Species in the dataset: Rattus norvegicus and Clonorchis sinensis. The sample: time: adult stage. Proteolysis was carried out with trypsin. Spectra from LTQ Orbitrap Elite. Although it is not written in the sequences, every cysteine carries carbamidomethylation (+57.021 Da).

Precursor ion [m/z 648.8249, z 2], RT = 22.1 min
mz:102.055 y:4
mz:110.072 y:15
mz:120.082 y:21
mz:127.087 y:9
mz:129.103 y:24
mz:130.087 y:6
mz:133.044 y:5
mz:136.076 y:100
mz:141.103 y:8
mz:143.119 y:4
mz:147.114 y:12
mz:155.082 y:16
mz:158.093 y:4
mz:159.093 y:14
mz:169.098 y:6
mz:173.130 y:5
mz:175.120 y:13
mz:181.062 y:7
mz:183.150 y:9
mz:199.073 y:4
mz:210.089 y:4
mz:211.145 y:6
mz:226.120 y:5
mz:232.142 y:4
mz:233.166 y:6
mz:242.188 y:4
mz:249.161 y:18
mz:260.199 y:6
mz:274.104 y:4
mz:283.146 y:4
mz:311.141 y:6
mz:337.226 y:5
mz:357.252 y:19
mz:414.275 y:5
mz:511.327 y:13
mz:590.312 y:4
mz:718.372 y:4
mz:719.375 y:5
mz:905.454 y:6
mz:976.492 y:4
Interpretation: YLSDFCPGPLK
Chance of being right: 99%
Intensity explained: 65% | Bond coverage: 5 of 10 | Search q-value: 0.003 | Measured neutral mass: 1295.635 Da | Termini: one end was not made by the enzyme | Order not fixed by the main ion series: Y1-C6
Annotated peaks: y1 147.114, y2 260.199, y3 357.252, y4 414.275, y5 511.327, y1-18 129.103, y1-17 130.087, y2-18 242.188, a2 249.161, internal PG-28 127.087, internal PG 155.082, internal PL-28 183.150, internal PL 211.145, Imm-F 120.082, Imm-C(cam) 133.044, Imm-Y 136.076